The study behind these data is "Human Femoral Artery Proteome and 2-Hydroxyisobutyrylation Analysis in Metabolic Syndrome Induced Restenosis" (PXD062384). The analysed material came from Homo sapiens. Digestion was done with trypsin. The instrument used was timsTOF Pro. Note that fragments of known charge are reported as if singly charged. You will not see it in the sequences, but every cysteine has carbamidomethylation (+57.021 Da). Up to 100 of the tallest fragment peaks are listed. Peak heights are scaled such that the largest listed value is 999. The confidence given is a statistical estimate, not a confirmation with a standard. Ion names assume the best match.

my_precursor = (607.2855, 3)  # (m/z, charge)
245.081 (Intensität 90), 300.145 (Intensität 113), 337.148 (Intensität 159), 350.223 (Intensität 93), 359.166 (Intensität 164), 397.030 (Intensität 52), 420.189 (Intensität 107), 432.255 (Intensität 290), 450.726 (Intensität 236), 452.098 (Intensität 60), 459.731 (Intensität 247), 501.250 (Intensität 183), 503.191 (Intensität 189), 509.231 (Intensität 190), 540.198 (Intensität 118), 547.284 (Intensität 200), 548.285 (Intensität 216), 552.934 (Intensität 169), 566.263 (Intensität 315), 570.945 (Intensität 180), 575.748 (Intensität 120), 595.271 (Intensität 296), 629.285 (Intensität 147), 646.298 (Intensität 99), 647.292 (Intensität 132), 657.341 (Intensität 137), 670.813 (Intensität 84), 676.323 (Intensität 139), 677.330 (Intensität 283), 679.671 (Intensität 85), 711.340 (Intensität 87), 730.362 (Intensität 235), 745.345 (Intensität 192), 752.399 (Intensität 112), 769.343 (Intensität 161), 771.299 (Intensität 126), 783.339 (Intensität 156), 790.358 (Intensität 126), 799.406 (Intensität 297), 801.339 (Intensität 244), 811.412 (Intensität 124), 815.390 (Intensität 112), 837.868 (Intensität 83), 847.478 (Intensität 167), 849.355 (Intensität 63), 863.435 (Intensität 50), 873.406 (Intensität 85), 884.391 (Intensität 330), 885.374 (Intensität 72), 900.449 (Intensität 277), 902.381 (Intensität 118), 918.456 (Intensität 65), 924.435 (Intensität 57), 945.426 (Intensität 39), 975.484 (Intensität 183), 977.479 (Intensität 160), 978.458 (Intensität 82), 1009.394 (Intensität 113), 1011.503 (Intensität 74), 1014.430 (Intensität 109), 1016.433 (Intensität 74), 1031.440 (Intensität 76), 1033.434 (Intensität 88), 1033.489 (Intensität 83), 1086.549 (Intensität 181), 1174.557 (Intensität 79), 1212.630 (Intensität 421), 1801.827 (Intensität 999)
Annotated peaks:
mz,ion
884.391,b7-H2O+
566.263,y9-NH3++
432.255,y3+
900.449,y7-H2O+
459.731,y7++
801.339,b6+
450.726,y7-H2O++
547.284,y4+
509.231,b4+
501.250,y8-H2O++
783.339,b6-H2O+
676.323,y5+
647.292,y10-H2O++
902.381,b7+
1031.440,b8+
885.374,b7-NH3+
918.456,y7+
Likeliest peptide: Q[Deamidated]LHEYETELEDERK [95%]
Modifications: deamidation on Q1
Chemical formula: C77H118N20O31
Calculated mass: 1818.8272 Da
Precursor mass error: +4.1 ppm
Cleavages seen: 7 of 13
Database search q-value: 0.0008
From protein: Myosin-11 (MYH11, P35749)
Residues: 1597-1610
Taxon: Homo sapiens
Measured neutral mass: 1818.835 Da
Order taken from the database: Q1-E4, Y5-E6, E12-K14